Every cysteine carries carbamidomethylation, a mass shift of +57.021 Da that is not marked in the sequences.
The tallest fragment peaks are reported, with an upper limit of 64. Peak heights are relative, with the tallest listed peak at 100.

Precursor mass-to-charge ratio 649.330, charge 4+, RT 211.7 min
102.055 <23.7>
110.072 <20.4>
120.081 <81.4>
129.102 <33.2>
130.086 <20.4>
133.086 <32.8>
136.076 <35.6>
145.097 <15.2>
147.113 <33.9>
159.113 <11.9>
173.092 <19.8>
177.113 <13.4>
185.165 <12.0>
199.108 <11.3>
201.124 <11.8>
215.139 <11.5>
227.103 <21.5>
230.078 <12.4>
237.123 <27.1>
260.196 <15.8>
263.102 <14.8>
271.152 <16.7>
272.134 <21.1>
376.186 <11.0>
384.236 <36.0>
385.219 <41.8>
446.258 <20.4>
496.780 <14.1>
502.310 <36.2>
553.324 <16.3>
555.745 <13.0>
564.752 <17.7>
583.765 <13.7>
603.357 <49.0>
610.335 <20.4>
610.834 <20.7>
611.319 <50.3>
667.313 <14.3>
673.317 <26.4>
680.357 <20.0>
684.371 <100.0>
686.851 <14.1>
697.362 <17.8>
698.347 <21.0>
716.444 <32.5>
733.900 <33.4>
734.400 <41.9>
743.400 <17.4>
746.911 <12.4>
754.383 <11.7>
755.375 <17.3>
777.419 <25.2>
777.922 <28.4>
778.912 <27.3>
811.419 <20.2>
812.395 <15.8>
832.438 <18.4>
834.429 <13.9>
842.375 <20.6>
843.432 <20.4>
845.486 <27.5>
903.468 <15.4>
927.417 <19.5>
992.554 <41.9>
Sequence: N(deam)RIPESGGDNSVFDIFELTGAARK
Estimated confidence: 90%
Calculated monoisotopic mass: 2593.2772 Da
Intensity explained: 63%
Backbone bonds with an ion: 18 of 23
Protein: Thrombospondin-1 (THBS1, P07996)
Protein's organism: Homo sapiens
Measured neutral mass: 2593.291 Da
Residues the ladder does not order: N1-R2, P4-E5, G20-R23
Fragment annotation:
mz,ion
684.371,y12++
120.081,Imm-F
611.319,b5
603.357,y6
734.400,y13++ isotope
992.554,y9
385.219,b3
502.310,y5
147.113,y1
733.900,y13++
129.102,y1-H2O
716.444,y7
777.922,y14++ isotope
845.486,y8
777.419,y14++
102.055,Imm-E
227.103,internal-PE
272.134,b2
698.347,b6
610.834,y11++
130.086,y1-NH3
927.417,b9
564.752,b11++
755.375,b7
553.324,y10++
812.395,b8
263.102,internal-FD
496.780,y9++
834.429,y15++
555.745,b11-H2O++
230.078,internal-DN
215.139,internal-LT
199.108,internal-PE-CO
376.186,internal-FDI

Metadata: The sample was obtained from Homo sapiens. Conditions of this sample: material: colorectal tissue, microdissected cells (FFPE); clinical group: cancer. Fragmented by HCD.